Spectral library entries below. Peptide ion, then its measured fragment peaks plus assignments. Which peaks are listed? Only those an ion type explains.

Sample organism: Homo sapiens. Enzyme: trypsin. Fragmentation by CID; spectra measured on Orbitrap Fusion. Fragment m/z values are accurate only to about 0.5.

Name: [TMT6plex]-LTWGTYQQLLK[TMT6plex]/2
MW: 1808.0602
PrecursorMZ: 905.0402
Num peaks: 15
343.20 30 b1
376.29 73 y1
489.25 27 y2
602.32 33 a3 or y3
788.45 28 b5
896.08 100 parent-18(2+)
951.50 36 b6
1021.71 28 y6
1079.57 29 b7
1179.67 79 y8
1207.58 29 b8
1320.76 41 b9
1365.74 57 y9
1433.72 85 b10
1466.85 64 y10
Confidence in the match: near certain

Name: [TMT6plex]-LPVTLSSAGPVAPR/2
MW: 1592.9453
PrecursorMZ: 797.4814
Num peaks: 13
315.22 8 a1
343.21 23 y3 or b1
596.29 5 y6
640.47 4 b4
753.49 4 b5
754.47 14 y8
841.50 8 y9
954.60 5 y10
998.46 5 b8
1055.48 12 y11 or b9
1251.68 100 y13
1252.72 9 y13 M+1
1322.69 4 b12
Confidence in the match: near certain